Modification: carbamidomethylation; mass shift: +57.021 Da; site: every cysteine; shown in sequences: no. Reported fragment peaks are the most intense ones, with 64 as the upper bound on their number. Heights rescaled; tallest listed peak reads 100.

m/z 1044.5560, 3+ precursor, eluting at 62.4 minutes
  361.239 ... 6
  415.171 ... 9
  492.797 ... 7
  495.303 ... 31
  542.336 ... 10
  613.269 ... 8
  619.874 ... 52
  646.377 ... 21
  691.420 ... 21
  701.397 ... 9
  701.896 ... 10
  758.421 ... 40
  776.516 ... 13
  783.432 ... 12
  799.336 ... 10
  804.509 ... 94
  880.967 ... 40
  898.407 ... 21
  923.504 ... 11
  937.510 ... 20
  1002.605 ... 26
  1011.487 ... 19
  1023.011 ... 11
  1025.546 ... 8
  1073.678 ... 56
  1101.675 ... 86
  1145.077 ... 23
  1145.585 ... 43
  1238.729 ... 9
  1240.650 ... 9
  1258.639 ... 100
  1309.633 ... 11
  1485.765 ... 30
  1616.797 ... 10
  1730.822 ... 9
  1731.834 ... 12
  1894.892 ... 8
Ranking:
1) RQPIPVLPTVHYNMGGIPTNYHGEVLTK, 99%
Molecular formula: C142H223N39O39S; Calculated mass: 3130.6386 Da; Explained intensity: 82%; Bonds covered: 14 of 27; Stretches of unproven order: R1-I4, P5-V6, P8-T9, P18-Y21, G23-V25, L26-K28
Fragment assignments:
- y3, 361.239
- internal HYN, 415.171
- b9-H2O²⁺, 492.797
- b4, 495.303
- b10-H2O²⁺, 542.336
- internal PTNYH, 613.269
- b11²⁺, 619.874
- y6, 646.377
- b6, 691.420
- b12²⁺, 701.397
- b12²⁺+i, 701.896
- b13²⁺, 758.421
- a7, 776.516
- y7, 783.432
- b7, 804.509
- b16²⁺, 880.967
- b17²⁺, 937.510
- b9, 1002.605
- a10, 1073.678
- b10, 1101.675
- b11, 1238.729
- y11-H2O, 1240.650
- y11, 1258.639
- y14, 1485.765
- y15, 1616.797
- y16, 1730.822
- y16+i, 1731.834

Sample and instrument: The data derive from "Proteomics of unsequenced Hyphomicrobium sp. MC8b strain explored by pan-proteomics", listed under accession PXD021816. This one is from Hyphomicrobium sp. MC8b. Enzymatic digestion was performed using trypsin. Spectrometer: Q Exactive HF.